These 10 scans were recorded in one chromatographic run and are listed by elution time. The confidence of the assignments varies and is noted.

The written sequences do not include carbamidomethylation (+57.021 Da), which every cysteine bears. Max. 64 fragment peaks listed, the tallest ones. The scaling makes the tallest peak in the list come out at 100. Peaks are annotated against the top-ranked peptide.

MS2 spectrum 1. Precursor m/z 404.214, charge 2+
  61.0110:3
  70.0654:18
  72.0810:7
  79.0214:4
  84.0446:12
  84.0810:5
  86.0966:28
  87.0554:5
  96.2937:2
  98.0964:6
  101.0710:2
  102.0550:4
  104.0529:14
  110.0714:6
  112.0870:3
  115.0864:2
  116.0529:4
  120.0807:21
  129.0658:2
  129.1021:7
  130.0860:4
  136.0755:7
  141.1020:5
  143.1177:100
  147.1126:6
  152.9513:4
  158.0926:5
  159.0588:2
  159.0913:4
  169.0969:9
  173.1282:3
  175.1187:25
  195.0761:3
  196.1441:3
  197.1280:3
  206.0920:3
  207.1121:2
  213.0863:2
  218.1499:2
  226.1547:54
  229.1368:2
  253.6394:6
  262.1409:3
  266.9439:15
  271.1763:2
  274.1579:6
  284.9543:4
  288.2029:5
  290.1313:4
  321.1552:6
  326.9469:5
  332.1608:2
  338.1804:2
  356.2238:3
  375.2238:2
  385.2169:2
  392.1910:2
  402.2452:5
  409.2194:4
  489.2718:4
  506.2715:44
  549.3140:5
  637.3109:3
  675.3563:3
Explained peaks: 175.12 = y1, 338.18 = y2, 409.22 = y3, 506.27 = y4, 253.64 = y4^2, 637.31 = y5, 158.09 = y1-NH3, 321.16 = y2-NH3, 392.19 = y3-NH3, 143.12 = a2, 274.16 = a3, 141.10 = int. PA-CO, 169.10 = int. PA, 332.16 = int. PAY, 70.07 = imm(P), 86.10 = imm(L/I), 104.05 = imm(M), 112.09 = imm(R-NH3), 136.08 = imm(Y)
Peptide call: GLMPAYR - 0.90

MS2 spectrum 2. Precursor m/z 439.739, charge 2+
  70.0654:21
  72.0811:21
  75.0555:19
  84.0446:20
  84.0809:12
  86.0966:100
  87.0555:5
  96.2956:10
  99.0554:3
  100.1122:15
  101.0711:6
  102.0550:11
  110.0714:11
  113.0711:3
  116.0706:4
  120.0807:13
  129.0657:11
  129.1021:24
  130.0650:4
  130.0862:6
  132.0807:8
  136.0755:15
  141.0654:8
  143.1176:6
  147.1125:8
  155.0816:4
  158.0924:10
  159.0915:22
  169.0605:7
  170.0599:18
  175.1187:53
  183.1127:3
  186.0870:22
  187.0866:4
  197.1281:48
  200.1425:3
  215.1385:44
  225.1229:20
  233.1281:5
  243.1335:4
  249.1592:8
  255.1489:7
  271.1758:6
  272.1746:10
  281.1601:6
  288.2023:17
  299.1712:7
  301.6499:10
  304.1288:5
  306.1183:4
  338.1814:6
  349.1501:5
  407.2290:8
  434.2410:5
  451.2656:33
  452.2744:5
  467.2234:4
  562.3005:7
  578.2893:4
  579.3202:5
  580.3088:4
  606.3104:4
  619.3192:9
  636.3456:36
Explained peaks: 175.12 = y1, 288.20 = y2, 451.27 = y3, 579.32 = y4, 636.35 = y5, 243.13 = b2, 158.09 = y1-NH3, 271.18 = y2-NH3, 434.24 = y3-NH3, 562.30 = y4-NH3, 619.32 = y5-NH3, 225.12 = b2-H2O, 102.06 = a1, 215.14 = a2, 186.09 = int. GQ, 299.17 = int. LGQ, 349.15 = int. GQY, 84.04 = imm(E-H2O), 86.10 = imm(L/I), 101.07 = imm(Q), 136.08 = imm(Y)
Peptide call: ELGQYIR - 0.90

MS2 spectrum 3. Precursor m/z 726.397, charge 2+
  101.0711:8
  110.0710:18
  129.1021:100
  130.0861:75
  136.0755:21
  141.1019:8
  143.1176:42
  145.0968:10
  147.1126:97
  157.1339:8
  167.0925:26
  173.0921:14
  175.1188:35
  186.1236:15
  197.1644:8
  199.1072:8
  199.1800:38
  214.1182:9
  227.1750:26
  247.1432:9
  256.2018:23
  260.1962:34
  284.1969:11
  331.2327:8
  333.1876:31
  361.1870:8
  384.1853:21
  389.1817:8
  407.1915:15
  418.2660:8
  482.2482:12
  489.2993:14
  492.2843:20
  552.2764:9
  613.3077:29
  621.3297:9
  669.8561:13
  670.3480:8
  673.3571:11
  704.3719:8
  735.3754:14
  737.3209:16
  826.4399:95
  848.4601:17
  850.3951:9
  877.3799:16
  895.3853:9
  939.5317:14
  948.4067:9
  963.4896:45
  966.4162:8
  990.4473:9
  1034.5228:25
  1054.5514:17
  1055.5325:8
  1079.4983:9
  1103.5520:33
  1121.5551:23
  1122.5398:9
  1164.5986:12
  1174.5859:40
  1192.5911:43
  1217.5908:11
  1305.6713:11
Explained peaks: 147.11 = y1, 260.20 = y2, 331.23 = y3, 418.27 = y4, 1034.52 = b10, 1121.56 = b11, 1192.59 = b12, 1305.67 = b13, 129.10 = y1-H2O, 130.09 = y1-NH3, 1103.55 = b11-H2O, 552.28 = b11-H2O^2, 1174.59 = b12-H2O, 1164.60 = a12, 407.19 = int. FTSA
Peptide call: VDSGAISRFTSALK - 0.60 or other - 0.40

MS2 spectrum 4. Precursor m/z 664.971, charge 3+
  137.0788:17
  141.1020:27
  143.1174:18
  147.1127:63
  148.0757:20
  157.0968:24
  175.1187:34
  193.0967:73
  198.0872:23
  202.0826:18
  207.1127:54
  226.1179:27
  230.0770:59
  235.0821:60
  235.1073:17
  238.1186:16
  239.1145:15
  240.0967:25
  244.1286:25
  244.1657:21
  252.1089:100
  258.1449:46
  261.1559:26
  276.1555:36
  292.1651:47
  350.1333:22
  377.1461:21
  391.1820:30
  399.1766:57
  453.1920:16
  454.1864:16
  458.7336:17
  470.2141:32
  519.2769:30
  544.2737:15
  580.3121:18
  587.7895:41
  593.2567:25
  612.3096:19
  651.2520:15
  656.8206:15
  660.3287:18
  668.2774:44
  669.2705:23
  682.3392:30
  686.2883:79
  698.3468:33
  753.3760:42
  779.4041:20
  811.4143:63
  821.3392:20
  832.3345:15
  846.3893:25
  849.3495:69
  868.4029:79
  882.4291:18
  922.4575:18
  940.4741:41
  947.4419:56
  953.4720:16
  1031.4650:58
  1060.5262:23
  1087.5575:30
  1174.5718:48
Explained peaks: none
Peptide call: no reliable match

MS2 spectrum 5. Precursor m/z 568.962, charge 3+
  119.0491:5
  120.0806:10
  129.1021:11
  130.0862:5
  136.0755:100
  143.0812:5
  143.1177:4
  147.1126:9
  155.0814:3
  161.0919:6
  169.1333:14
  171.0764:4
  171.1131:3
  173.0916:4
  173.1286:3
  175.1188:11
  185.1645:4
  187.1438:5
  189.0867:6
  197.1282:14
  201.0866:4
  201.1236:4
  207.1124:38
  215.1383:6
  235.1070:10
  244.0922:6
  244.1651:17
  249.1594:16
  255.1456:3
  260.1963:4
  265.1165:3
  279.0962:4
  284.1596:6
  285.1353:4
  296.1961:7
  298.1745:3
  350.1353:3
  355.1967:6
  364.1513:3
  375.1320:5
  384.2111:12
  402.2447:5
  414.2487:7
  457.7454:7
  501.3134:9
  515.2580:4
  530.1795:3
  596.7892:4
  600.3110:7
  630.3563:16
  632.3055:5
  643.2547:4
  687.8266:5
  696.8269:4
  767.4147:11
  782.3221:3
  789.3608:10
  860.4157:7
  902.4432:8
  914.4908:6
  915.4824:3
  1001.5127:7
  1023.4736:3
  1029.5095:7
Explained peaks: none
Peptide call: no confident match

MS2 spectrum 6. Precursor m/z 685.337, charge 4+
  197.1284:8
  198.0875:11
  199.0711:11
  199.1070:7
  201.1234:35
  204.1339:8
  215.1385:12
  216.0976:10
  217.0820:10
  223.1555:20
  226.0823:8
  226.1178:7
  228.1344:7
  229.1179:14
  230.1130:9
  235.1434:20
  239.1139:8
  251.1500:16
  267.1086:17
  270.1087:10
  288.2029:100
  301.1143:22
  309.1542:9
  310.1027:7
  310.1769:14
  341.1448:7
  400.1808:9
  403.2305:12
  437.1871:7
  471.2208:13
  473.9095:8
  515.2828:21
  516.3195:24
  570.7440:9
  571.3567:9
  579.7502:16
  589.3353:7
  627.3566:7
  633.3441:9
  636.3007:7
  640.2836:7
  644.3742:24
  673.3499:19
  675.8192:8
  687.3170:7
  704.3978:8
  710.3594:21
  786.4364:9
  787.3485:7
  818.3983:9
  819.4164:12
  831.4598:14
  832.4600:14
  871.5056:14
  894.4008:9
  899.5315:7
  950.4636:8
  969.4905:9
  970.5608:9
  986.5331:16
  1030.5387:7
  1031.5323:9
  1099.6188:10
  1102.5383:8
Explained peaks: none
Peptide call: not identified

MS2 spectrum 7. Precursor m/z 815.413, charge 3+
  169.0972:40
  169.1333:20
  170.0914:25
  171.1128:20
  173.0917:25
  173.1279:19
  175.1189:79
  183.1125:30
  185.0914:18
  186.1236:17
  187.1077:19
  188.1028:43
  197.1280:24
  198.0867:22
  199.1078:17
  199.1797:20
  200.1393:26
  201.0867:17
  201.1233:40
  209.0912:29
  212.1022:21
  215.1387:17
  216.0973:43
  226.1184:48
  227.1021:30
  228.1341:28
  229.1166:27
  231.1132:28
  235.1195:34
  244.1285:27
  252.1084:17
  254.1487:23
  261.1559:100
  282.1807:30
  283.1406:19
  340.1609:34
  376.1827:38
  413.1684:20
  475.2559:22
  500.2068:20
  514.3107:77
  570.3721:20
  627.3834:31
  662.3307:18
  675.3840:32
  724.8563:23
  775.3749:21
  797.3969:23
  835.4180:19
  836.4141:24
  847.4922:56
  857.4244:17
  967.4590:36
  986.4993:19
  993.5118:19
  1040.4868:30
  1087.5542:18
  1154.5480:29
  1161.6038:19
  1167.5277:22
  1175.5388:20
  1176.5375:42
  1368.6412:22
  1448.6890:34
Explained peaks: none
Peptide call: no confident match

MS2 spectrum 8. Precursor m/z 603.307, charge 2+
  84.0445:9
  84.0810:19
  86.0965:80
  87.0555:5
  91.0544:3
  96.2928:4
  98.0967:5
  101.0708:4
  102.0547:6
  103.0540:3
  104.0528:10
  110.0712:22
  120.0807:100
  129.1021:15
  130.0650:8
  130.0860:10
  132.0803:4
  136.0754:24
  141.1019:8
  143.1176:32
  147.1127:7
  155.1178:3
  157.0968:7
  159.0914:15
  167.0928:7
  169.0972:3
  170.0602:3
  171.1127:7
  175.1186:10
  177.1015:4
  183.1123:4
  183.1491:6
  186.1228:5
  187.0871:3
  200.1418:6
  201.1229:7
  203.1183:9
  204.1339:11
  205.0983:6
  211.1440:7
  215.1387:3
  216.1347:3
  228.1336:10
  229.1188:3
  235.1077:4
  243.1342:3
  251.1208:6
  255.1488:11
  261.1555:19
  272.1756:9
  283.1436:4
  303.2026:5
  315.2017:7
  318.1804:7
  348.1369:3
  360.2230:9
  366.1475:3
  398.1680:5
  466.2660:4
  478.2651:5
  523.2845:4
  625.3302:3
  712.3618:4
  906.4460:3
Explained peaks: none
Peptide call: unidentified

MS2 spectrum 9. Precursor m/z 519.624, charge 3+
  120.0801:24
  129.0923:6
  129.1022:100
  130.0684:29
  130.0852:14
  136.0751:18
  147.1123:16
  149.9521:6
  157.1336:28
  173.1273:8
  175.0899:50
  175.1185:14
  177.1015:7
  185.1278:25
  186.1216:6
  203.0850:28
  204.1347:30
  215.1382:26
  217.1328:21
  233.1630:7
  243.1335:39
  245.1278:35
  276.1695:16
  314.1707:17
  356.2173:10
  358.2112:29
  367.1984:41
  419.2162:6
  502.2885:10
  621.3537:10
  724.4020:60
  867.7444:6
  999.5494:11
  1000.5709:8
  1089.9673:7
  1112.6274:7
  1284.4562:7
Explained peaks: 147.11 = y1, 204.13 = y2, 367.20 = y3, 724.40 = y6, 621.35 = y10^2, 203.09 = b2, 129.10 = y1-H2O, 130.09 = y1-NH3, 175.09 = a2, 314.17 = int. ALE, 356.22 = int. LEL, 358.21 = int. PFI, 120.08 = imm(F), 136.08 = imm(Y)
Peptide call: MALELFKPFIYGK - 0.98

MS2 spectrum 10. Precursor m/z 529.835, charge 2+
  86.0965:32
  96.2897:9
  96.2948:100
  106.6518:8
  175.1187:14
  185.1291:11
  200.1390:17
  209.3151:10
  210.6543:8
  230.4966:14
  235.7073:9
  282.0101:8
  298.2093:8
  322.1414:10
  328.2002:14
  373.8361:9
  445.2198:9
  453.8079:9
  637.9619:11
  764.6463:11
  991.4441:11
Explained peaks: none
Peptide call: unidentified

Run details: The material is from Escherichia coli. Enzymatic digestion was performed using trypsin. Mass spectrometer: Q Exactive. Fragmentation method: HCD.